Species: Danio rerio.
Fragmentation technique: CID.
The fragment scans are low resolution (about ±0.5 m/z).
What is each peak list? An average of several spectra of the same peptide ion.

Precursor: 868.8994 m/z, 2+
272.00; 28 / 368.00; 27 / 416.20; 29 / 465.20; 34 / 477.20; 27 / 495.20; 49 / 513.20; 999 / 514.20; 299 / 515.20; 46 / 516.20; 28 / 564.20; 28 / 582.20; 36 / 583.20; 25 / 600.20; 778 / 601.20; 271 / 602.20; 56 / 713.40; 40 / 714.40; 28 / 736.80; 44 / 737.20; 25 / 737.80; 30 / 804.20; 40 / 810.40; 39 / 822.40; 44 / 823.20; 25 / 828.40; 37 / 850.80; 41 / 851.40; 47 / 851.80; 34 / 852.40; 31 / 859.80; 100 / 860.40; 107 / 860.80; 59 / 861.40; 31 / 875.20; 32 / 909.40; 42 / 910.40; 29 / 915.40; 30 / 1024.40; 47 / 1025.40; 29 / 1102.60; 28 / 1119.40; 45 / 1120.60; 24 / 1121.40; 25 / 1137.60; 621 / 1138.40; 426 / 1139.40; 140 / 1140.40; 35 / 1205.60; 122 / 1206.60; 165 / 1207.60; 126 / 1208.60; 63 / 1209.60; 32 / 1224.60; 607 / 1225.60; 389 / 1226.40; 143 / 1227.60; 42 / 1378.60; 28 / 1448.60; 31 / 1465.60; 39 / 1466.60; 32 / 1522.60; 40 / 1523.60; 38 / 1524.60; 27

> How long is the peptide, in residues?
16 residues.

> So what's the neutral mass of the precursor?
In daltons, 1735.784, from (m/z − 1.00728) × 2.

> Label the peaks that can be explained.
272.00 -> y3 +GPV | 416.20 -> y5 +GS | 513.20 -> y6 +P | 600.20 -> y7 +S | 713.40 -> y8 +L | 828.40 -> y9 +D | 915.40 -> y10 +S | 822.40 -> b6 | 909.40 -> b7 +S | 1024.40 -> b8 +D | 1137.60 -> b9 +L | 1224.60 -> b10 +S | 1378.60 -> b12 +PG | 1465.60 -> b13 +S | 1522.60 -> b14 +G | 495.20 -> y6-H2O | 582.20 -> y7-H2O | 1119.40 -> b9-H2O | 1206.60 -> b10-H2O | 859.80 -> prec-H2O^2+ | 514.20 -> y6 isotope | 601.20 -> y7 isotope | 910.40 -> b7 isotope | 1025.40 -> b8 isotope | 1120.60 -> b9-H2O isotope | 1138.40 -> b9 isotope | 1207.60 -> b10-H2O isotope | 1225.60 -> b10 isotope | 1466.60 -> b13 isotope | 1523.60 -> b14 isotope

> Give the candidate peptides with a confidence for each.
TYFSHWSDLSPGSGPV (prob. 99%)

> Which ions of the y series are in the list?
y3, y5, y6, y7, y8, y9 and y10.